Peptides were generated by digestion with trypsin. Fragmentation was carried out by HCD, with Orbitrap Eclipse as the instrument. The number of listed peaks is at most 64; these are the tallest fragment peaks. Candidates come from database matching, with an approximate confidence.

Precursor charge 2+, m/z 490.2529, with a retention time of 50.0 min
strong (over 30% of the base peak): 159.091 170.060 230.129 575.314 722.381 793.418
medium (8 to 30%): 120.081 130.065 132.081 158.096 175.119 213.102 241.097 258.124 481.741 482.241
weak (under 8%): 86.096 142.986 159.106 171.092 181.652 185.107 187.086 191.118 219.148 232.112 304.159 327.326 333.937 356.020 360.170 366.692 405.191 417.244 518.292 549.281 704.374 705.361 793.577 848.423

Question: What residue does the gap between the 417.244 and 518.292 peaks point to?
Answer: The residue matching the gap of 101.048 is threonine (T), residue mass 101.048.

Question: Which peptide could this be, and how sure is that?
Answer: WAFGTLER
Confidence: 99%

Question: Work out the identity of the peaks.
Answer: imm. L/I (86.096) | imm. F (120.081) | imm. W (159.091) | y1 (175.119) | a2 (230.129) | b2 (258.124) | y2 (304.159) | b3 (405.191) | y3 (417.244) | parent-NH3²⁺ (481.741) | parent-NH3²⁺+i (482.241) | y4 (518.292) | y5 (575.314) | y6-H2O (704.374) | y6-NH3 (705.361) | y6 (722.381) | y7 (793.418)

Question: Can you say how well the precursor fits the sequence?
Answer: Referenced to the computed m/z of 490.2534, the error is -1.1 ppm.